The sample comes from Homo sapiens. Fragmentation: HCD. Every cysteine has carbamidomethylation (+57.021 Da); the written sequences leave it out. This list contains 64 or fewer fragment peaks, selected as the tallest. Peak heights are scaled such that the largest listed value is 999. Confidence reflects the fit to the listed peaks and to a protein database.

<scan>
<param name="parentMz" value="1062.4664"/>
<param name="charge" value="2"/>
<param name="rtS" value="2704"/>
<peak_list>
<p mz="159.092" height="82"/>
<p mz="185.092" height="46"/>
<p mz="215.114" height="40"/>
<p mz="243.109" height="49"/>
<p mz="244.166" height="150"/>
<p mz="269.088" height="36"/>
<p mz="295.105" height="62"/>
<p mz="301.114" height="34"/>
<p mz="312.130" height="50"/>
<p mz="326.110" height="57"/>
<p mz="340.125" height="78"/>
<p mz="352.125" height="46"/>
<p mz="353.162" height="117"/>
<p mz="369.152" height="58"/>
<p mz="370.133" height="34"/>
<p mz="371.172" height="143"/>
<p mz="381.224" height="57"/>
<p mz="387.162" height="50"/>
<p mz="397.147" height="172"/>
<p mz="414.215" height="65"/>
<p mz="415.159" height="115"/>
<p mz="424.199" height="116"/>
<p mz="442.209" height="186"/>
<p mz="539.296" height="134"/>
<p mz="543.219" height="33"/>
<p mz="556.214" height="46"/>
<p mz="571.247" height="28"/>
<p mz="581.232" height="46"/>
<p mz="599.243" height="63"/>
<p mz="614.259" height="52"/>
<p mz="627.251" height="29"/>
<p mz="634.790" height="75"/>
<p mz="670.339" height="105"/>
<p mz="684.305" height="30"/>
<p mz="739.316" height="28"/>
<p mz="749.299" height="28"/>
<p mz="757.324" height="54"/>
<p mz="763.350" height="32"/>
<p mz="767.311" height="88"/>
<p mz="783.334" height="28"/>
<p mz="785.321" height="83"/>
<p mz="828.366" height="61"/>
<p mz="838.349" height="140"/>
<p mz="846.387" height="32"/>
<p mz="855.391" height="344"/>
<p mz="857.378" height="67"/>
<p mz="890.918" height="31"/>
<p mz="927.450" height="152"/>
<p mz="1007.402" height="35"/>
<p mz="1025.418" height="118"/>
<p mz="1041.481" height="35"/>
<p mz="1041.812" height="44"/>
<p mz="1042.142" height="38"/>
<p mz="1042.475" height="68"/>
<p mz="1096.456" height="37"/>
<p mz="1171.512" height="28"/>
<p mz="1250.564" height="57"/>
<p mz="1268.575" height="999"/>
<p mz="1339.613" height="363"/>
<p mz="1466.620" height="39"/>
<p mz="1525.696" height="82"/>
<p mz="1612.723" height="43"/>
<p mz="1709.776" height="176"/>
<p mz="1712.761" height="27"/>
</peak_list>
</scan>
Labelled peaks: y2 +PK 244.166, y3 +H 381.224, y5 +GT 539.296, y6 +M 670.339, y8 +AW 927.450, y9 +D 1042.475, y10 +E 1171.512, y11 +P 1268.575, y11++ 634.790, y12 +A 1339.613, y13 +W 1525.696, y13++ 763.350, y14 +S 1612.723, y15 +P 1709.776, y15++ 855.391, y16++ +A 890.918, b6 415.159, b8 +PS 599.243, b9 +W 785.321, y11-H2O 1250.564, y15-H2O++ 846.387, b4-H2O 269.088, b5-H2O 326.110, b6-H2O 397.147, b8-H2O 581.232, b9-H2O 767.311, b10-H2O 838.349, a6 387.162, a8 571.247, a9 757.324, int PS 185.092, int GGGA 243.109, int PSW-H2O 353.162, int PSW 371.172, int APSW 442.209, W immonium 159.092
Top candidate: GDGGGAPSWAPEDAWMGTHPK (0.99)
Modified residues: none | Chemical formula: C93H130N26O30S | Theoretical neutral mass: 2122.9167 Da | Backbone bonds with an ion: 13 of 20 | Protein: tRNA-splicing endonuclease subunit Sen15 (TSEN15, Q8WW01) | Neutral mass: 2122.918 Da | Order not fixed by the main ion series: G1-G5, A14-W15, G17-T18, P20-K21